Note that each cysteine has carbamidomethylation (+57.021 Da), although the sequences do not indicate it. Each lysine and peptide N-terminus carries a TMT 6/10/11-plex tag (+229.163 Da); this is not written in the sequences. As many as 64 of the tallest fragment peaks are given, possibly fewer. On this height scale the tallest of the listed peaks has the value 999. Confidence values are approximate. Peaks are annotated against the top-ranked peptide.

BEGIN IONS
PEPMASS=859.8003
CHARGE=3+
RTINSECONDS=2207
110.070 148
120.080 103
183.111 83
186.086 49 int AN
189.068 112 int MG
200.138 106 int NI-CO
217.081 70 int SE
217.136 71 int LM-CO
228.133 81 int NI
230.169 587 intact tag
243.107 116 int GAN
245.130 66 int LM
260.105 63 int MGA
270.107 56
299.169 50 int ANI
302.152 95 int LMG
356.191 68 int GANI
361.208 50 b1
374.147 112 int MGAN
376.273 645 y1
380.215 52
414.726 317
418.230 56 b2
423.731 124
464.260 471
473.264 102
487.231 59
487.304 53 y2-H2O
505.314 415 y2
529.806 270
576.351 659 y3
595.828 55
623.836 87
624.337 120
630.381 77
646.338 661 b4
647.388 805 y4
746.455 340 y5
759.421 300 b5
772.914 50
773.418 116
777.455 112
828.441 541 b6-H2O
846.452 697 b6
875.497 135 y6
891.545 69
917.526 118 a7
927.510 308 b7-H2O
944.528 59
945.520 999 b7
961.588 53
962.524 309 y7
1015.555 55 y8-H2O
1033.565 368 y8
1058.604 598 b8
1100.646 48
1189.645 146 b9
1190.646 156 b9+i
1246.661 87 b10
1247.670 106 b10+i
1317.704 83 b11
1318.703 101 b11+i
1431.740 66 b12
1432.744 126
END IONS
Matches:
  MGIDISVLMGANIASEVAAEK [very high]
Modifications: only the fixed ones
Chemical formula: C106[13C]8H195N25[15N]2O35S2
Monoisotopic mass: 2576.3959 Da
Intensity explained: 79%
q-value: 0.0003
Neutral mass: 2576.379 Da

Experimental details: Digested with trypsin. Fragmented using HCD.